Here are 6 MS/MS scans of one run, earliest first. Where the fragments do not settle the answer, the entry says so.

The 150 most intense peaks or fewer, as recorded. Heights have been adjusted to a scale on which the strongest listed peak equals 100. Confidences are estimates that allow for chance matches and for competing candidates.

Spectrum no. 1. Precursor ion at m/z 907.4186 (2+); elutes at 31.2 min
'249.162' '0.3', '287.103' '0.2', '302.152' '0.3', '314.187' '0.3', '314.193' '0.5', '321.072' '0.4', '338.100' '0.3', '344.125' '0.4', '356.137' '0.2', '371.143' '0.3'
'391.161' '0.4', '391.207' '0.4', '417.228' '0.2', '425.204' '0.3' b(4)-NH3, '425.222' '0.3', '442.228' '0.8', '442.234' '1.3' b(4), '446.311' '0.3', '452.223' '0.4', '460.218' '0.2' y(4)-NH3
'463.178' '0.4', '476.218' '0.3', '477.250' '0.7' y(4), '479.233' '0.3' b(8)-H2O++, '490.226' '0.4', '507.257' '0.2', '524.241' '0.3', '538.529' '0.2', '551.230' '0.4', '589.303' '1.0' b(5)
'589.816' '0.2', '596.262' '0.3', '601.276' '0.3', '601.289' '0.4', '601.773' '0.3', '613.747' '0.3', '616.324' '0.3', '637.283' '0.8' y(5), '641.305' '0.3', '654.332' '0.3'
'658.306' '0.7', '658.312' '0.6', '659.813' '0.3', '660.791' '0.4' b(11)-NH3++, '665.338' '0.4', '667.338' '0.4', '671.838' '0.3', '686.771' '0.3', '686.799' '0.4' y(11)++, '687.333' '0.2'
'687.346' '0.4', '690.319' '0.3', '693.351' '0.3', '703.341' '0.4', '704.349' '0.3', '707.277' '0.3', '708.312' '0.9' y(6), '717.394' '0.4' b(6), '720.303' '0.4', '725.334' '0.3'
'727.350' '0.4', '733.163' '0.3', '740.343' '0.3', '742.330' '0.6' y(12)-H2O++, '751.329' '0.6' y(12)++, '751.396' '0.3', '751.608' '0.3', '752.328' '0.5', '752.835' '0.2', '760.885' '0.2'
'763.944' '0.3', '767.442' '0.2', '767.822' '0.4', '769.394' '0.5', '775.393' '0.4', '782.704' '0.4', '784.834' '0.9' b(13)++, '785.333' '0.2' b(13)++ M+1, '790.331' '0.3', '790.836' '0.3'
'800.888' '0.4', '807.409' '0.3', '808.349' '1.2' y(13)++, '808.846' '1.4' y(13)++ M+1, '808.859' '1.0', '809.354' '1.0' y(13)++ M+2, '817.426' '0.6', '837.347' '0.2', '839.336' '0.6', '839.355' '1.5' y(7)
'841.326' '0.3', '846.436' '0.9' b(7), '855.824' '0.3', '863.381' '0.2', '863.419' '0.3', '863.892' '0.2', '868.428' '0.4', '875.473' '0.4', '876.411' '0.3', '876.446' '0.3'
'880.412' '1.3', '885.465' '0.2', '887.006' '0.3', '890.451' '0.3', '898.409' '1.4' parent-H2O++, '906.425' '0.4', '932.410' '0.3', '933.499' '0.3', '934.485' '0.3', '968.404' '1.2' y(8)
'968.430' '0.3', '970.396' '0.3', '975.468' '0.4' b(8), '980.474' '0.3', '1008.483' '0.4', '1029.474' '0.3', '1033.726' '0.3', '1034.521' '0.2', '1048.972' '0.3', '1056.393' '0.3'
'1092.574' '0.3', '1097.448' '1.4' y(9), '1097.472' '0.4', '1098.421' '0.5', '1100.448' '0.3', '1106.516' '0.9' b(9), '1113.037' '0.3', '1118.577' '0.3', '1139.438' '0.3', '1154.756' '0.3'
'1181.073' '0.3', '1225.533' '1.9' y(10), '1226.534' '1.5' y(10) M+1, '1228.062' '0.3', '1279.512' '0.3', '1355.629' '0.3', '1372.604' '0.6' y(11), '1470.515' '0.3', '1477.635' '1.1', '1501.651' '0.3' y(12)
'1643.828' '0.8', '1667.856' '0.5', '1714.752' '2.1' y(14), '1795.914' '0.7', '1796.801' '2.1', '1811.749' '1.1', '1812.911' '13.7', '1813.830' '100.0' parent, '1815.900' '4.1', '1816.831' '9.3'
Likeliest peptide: VVNEFKEEMAC[+57.0215]C[+57.0215]AVK
ID confidence: probable, 90%
Mods: carbamidomethylation on C11 and carbamidomethylation on C12
Residues the ladder does not order: C12-A13, V14-K15

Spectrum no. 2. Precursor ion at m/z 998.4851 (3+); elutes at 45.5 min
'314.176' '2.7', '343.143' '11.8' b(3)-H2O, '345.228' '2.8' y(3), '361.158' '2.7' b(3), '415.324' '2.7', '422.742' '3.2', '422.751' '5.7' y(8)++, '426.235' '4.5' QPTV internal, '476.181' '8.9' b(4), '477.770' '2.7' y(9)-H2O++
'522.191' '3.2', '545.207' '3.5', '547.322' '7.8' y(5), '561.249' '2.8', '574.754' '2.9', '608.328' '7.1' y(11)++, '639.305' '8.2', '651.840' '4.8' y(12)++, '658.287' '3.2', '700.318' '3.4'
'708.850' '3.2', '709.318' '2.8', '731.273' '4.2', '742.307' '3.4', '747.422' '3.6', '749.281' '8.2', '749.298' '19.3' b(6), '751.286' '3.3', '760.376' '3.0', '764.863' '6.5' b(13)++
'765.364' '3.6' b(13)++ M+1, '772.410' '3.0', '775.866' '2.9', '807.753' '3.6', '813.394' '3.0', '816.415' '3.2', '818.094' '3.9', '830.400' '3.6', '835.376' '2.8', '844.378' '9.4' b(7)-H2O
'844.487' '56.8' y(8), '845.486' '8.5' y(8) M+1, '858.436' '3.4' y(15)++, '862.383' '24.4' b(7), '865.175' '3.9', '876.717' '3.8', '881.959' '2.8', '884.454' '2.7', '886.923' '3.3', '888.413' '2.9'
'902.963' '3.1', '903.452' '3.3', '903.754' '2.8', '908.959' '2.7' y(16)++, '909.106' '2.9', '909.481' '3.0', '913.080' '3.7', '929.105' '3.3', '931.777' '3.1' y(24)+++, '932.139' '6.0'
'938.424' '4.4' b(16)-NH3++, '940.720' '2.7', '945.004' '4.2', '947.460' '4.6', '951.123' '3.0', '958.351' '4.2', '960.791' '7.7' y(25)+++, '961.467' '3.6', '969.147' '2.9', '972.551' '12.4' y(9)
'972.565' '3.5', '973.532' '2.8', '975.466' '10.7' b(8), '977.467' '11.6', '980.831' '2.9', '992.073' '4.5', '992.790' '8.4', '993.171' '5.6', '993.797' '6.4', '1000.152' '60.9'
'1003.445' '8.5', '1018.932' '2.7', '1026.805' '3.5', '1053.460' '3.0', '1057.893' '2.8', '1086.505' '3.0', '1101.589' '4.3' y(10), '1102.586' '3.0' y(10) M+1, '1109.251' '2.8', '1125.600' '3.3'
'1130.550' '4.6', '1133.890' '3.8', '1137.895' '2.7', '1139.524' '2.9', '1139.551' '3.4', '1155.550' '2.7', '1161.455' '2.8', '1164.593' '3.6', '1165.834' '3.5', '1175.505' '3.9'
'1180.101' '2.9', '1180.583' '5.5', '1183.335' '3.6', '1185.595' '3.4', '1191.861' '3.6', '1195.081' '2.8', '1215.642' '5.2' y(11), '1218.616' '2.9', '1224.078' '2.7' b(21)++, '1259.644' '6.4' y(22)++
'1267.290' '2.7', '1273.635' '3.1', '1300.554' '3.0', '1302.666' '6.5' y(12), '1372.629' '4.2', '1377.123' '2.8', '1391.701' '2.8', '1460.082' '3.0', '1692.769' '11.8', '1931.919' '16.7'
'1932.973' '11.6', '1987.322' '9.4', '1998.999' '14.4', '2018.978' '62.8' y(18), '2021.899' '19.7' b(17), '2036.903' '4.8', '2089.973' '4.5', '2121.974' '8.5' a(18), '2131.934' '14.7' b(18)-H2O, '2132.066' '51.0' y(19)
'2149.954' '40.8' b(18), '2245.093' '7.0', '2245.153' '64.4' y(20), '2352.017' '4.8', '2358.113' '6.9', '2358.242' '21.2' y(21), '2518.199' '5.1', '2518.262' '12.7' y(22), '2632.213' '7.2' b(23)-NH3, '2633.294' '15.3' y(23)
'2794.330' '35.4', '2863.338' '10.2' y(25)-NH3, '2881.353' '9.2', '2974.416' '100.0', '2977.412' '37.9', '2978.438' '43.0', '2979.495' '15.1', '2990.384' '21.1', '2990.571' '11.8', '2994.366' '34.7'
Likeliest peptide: LSC[+57.0215]DC[+57.0215]ILISDTHIYSNEQPTVTTGLR
ID confidence: confident, 99%
Mods: carbamidomethylation on C3 and carbamidomethylation on C5
Residues the ladder does not order: S9-D10, H12-I13, P19-V21, G24-R26

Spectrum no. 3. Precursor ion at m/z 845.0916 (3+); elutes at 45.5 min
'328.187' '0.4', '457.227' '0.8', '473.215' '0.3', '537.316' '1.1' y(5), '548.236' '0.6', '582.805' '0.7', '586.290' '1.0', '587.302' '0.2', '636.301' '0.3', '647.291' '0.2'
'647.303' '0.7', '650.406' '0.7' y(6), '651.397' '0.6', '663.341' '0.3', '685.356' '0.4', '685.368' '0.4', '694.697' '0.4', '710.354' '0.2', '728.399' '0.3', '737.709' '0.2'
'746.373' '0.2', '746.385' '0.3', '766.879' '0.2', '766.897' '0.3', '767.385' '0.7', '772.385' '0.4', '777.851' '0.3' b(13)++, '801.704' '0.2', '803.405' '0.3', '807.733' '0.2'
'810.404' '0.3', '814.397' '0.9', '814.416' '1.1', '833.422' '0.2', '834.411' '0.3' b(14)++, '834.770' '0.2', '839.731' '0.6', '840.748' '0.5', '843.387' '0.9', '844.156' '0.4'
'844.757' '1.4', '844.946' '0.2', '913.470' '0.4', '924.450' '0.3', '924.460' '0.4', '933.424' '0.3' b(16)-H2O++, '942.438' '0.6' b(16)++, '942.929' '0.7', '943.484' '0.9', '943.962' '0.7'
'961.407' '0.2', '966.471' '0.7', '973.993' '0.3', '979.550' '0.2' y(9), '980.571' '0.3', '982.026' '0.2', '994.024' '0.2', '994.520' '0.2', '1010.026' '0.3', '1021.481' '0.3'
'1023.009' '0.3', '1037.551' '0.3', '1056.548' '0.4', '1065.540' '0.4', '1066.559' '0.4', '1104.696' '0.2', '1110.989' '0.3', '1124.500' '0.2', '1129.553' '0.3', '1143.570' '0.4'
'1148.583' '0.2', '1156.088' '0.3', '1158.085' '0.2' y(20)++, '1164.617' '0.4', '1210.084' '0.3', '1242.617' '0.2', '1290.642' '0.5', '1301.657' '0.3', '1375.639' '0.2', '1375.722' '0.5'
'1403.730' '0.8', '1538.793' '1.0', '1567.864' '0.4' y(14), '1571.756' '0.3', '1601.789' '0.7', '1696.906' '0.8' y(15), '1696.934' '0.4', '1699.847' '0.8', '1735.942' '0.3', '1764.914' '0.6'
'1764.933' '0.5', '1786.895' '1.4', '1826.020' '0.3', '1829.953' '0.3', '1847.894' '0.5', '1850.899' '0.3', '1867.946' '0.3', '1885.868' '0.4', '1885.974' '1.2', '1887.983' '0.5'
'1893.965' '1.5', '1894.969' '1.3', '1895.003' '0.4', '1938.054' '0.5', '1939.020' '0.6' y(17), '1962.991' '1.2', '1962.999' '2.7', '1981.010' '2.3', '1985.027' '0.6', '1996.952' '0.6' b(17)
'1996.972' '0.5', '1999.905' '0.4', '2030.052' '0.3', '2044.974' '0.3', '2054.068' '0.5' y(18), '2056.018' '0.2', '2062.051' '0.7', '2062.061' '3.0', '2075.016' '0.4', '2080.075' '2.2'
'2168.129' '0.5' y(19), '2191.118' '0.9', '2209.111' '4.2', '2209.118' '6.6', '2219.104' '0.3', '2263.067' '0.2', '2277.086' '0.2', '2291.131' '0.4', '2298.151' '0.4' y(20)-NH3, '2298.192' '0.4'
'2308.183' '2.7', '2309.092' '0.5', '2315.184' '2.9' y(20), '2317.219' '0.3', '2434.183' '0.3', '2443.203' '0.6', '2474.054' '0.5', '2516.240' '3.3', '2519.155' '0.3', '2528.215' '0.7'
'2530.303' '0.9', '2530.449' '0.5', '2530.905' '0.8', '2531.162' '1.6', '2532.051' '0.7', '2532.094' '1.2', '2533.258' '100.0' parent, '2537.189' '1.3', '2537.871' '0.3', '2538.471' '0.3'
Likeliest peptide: SMFNDNKEIGRFDLTDIPPAPR
ID confidence: possible, 60%
Runners-up: another sequence or form [possible, 40%]

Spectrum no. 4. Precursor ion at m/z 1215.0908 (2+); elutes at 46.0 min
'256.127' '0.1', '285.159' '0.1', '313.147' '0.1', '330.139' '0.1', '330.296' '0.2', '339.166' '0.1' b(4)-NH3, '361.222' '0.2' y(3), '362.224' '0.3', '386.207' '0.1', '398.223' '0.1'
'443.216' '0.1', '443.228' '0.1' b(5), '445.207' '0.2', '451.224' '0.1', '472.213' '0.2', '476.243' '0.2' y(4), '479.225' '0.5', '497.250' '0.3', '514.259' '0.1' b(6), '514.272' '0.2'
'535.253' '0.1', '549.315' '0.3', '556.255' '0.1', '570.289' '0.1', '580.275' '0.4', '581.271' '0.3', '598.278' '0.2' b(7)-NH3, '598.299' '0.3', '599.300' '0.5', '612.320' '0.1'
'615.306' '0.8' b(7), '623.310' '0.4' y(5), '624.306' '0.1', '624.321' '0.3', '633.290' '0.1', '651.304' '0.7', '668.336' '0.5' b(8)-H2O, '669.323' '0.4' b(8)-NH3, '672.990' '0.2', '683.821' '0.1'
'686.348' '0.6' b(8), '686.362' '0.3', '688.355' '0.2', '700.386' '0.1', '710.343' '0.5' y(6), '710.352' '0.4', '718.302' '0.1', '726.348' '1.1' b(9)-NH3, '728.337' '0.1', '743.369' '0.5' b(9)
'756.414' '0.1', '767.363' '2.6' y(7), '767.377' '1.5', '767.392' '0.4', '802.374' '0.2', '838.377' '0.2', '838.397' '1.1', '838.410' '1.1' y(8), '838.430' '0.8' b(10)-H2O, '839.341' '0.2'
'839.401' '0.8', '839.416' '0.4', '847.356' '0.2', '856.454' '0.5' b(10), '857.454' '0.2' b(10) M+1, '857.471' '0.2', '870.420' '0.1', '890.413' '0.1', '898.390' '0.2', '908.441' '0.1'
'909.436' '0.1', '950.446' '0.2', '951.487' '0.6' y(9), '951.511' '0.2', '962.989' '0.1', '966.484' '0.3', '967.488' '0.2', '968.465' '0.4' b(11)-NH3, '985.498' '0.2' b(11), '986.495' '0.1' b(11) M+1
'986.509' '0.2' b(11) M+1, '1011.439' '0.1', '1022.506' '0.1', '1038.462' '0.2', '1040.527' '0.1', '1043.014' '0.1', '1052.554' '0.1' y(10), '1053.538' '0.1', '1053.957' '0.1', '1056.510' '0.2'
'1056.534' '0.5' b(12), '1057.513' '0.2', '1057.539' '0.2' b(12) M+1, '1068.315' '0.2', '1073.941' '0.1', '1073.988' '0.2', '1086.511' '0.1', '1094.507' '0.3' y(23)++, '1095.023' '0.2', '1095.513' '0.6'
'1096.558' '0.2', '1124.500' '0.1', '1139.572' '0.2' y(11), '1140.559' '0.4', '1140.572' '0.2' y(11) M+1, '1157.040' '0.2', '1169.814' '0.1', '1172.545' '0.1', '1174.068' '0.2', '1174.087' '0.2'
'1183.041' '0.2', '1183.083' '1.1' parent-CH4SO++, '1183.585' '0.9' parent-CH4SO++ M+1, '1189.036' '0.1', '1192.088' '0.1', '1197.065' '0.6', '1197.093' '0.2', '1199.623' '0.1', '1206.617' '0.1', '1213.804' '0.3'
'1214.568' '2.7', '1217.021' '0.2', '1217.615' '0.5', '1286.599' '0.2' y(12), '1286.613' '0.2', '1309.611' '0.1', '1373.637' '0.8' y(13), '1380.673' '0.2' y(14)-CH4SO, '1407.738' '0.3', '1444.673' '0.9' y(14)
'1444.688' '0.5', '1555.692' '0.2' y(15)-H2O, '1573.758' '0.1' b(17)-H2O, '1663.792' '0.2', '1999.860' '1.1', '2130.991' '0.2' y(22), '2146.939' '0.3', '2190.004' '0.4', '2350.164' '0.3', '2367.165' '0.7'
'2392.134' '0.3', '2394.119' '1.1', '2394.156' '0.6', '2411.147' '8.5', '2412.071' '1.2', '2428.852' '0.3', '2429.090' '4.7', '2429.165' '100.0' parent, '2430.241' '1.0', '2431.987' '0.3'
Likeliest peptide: QLGGSATAGLEASM[+15.9949]STLAGSFDSVR
ID confidence: possible, 60%
Runners-up: another sequence or form [possible, 40%]

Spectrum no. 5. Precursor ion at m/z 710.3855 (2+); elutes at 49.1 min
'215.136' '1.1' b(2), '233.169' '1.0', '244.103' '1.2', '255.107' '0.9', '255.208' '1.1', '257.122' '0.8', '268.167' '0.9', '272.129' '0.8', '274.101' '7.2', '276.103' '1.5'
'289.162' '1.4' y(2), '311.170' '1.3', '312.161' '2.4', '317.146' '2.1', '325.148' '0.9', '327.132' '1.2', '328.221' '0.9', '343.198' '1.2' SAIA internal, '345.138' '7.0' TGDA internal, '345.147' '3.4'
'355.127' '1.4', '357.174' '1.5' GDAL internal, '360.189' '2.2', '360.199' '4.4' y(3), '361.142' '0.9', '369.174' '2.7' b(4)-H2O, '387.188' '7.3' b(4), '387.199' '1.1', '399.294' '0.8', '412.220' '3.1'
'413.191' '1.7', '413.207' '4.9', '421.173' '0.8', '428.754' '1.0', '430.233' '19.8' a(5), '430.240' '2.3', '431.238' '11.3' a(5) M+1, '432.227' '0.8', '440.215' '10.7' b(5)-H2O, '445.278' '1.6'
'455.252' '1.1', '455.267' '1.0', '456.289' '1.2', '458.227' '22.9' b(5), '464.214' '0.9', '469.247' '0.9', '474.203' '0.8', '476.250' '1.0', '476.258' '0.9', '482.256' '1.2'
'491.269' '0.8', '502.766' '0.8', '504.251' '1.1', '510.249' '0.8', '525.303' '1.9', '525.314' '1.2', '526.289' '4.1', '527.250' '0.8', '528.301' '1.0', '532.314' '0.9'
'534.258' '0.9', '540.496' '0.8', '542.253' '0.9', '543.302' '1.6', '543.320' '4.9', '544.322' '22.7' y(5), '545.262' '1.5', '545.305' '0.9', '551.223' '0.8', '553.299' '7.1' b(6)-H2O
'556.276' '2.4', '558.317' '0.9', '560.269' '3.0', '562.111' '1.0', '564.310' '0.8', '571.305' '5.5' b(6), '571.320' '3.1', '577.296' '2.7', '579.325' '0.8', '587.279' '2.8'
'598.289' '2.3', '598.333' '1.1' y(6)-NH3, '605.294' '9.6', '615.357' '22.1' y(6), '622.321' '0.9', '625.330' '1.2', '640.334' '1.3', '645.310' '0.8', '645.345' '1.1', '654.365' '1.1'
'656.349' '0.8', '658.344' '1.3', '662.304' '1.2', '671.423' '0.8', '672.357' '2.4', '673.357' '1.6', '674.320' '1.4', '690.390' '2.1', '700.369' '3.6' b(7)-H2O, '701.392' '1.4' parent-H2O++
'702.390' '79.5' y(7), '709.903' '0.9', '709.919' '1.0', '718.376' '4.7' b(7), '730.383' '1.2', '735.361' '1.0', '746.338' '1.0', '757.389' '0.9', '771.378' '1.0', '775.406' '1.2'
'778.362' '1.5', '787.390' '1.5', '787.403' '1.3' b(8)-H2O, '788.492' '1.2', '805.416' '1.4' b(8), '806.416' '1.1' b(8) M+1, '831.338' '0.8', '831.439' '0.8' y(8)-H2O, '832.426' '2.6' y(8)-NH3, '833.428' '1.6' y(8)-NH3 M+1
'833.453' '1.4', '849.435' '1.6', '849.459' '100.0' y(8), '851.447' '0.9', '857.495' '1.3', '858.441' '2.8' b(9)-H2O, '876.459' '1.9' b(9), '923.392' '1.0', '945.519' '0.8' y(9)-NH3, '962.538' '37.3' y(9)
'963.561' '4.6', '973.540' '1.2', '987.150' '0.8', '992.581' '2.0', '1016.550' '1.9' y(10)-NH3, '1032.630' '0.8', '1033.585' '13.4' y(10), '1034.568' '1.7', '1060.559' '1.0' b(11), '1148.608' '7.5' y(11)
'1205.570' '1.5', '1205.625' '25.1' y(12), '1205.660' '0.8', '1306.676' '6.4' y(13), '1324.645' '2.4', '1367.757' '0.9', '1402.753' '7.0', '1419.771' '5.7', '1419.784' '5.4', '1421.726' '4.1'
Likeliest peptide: LTGDALFSAIAANR
ID confidence: confident, 99%
Mods: none
Residues the ladder does not order: I10-A11, N13-R14

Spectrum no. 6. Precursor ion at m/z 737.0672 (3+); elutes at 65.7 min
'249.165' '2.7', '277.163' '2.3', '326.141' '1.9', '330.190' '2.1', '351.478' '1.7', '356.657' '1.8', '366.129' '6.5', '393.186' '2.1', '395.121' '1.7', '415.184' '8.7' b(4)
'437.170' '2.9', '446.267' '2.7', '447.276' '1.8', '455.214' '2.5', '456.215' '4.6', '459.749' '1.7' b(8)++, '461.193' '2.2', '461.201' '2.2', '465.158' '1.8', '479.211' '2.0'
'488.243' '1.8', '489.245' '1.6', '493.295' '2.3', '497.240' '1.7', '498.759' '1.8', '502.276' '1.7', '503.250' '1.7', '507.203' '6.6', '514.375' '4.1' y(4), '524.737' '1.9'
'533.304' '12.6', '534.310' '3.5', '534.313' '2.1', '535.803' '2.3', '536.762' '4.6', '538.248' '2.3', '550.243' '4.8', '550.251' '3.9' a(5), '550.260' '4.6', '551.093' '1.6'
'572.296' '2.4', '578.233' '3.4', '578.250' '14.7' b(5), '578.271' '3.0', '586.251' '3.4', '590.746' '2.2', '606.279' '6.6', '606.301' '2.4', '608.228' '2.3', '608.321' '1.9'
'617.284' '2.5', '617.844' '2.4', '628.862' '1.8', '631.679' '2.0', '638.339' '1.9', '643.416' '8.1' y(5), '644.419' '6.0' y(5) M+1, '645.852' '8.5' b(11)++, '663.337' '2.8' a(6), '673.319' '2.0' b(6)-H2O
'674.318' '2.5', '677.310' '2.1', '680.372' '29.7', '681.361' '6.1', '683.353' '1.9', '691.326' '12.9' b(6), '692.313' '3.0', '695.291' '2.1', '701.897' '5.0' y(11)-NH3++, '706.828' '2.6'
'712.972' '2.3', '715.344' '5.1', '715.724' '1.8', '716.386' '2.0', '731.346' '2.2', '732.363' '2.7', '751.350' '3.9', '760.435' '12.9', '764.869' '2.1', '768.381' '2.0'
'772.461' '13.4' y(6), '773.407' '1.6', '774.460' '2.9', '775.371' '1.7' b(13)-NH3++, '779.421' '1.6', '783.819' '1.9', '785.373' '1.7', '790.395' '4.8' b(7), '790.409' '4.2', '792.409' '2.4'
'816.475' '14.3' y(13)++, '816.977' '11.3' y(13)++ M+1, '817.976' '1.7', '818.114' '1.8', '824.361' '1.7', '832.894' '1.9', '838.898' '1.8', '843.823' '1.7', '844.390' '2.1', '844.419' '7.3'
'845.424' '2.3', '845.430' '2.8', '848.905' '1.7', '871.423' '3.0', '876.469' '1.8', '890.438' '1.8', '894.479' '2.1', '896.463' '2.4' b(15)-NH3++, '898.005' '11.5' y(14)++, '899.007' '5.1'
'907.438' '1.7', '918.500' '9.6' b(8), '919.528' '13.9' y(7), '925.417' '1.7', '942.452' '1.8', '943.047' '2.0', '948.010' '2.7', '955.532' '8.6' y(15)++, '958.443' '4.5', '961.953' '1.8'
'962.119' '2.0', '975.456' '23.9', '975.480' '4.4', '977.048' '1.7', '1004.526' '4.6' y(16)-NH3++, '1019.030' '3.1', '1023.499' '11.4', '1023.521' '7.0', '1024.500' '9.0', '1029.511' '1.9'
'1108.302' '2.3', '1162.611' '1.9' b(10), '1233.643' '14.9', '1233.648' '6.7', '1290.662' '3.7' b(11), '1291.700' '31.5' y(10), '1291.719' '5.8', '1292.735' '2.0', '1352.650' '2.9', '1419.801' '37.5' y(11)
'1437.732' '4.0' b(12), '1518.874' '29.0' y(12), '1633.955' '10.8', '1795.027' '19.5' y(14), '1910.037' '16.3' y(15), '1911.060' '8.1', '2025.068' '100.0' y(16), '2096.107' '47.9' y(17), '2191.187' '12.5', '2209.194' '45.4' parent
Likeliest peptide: LADDYLVKPFQFEELLLR
ID confidence: confident, 99%
Mods: none
Residues the ladder does not order: P9-F10, L15-R18
Apparently also in the isolation window: DQDKPFLMPIEDVFSITGR, charge 3, m/z 736.70; its peaks: 533.304 is y(5) | 680.372 is y(6) | 844.419 is b(7) | 975.456 is b(8) | 1233.648 is y(11)

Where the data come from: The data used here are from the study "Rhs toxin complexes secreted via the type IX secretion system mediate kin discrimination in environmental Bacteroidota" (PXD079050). Species sampled: Chryseobacterium nematophagum. Experimental condition: material: culture supernatant (secreted proteins); genotype: wild type; time: overnight culture; extract: TCA precipitation. The peptides come from proteins digested with trypsin. The peptides were measured on timsTOF HT.